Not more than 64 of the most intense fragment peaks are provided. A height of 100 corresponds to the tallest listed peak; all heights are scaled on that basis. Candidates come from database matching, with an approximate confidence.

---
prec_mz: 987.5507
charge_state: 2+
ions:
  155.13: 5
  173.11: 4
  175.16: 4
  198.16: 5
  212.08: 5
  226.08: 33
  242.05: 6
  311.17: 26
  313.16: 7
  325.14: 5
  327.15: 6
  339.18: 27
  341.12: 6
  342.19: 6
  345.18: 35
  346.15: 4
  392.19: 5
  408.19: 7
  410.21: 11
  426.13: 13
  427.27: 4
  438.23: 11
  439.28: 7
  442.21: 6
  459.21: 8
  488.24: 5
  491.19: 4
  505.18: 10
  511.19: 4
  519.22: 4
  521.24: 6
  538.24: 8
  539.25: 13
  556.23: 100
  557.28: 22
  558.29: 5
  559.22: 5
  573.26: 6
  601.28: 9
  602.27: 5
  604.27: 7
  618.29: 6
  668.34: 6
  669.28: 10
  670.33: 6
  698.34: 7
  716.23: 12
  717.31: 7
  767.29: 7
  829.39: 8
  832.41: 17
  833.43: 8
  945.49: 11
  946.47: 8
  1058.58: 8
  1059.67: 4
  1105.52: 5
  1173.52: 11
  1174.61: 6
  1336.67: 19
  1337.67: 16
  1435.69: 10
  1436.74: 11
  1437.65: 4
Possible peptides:
- LSPGAIVYDLIYIPNPTK, 0.99
Calculated mass: 1973.0874 Da; Share of listed intensity explained: 54%; Source protein: Shikimate dehydrogenase (NADP(+)) (aroE, Q113A7); Taxon: Trichodesmium erythraeum; Measured neutral mass: 1973.087 Da
Explained peaks: a2+ 173.11, y3+ 345.18, b5-H2O+ 408.19, b5+ 426.13, b5+ isotope 427.27, y4-NH3+ 442.21, y4+ 459.21, a6+ 511.19, b6-H2O+ 521.24, y5-H2O+ 538.24, b6+ 539.25, y5+ 556.23, y5+ isotope 557.28, y6+ 669.28, y7+ 832.41, y7+ isotope 833.43, y8+ 945.49, y8+ isotope 946.47, y9+ 1058.58, y9+ isotope 1059.67, y10+ 1173.52, y10+ isotope 1174.61, y11+ 1336.67, y11+ isotope 1337.67, y12+ 1435.69, y12+ isotope 1436.74

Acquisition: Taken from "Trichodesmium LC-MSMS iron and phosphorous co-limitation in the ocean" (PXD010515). Biological source: Trichodesmium erythraeum IMS101. The digestion used trypsin. MS used: Orbitrap Fusion. Fragment m/z values are accurate only to about 0.5.